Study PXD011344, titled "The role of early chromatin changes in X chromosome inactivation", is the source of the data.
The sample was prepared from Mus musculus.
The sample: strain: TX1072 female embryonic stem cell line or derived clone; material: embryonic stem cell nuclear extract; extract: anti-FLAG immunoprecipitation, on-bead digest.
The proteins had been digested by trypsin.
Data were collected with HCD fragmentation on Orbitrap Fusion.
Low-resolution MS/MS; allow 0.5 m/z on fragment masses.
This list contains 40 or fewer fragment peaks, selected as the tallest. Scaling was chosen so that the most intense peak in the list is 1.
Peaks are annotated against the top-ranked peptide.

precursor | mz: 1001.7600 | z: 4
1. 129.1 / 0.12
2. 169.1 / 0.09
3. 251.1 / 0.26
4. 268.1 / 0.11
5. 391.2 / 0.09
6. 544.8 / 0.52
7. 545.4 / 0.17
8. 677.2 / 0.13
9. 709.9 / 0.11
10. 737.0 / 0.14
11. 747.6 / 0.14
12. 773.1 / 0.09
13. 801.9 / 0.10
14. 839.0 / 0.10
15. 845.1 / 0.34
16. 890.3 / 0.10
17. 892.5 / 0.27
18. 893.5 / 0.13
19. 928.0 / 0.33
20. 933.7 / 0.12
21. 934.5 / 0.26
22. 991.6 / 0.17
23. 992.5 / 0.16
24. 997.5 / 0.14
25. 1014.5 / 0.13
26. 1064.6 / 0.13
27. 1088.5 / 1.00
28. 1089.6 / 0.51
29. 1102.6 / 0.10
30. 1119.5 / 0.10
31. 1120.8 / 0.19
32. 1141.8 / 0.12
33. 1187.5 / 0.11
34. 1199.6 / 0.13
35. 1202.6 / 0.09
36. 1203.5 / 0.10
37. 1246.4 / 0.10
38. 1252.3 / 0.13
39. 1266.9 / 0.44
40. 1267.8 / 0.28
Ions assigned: 677.2 y6, 892.5 y8 +SQ, 1088.5 y10 +PV, 544.8 y10²⁺, 737.0 y14²⁺, 251.1 b2 +LH, 1119.5 b11, 1014.5 b19²⁺, 709.9 b20³⁺ +V, 1120.8 b21²⁺ +L, 747.6 b21³⁺, 1266.9 b23²⁺ +YE, 845.1 b23³⁺, 391.2 b4-H2O, 1102.6 b11-NH3, 991.6 b10 or y9, 1187.5 y11 or y21²⁺, 1199.6 y33³⁺ or b12-NH3, 1252.3 y22²⁺ or y35³⁺, 997.5 prec-H2O⁴⁺, 893.5 y8 iso1, 1089.6 y10 iso1
Best match: LHSAPGLDLSKPLTAEMEHVLYEPSTVPVSQDSSNVR
Match confidence: fairly confident, 90%
Modified residues: none
Monoisotopic mass: 4002.9997 Da
Error: +2.8 ppm
Source protein: Ubiquitin carboxyl-terminal hydrolase 54 (Usp54, Q8BL06)
Protein positions: 1310-1346
Organism: Mus musculus
Stretches of unproven order: L1-H2, S3-K11, P12-H19, Y22-E23, P24-V27, P28-V29, S30-Q31, D32-R37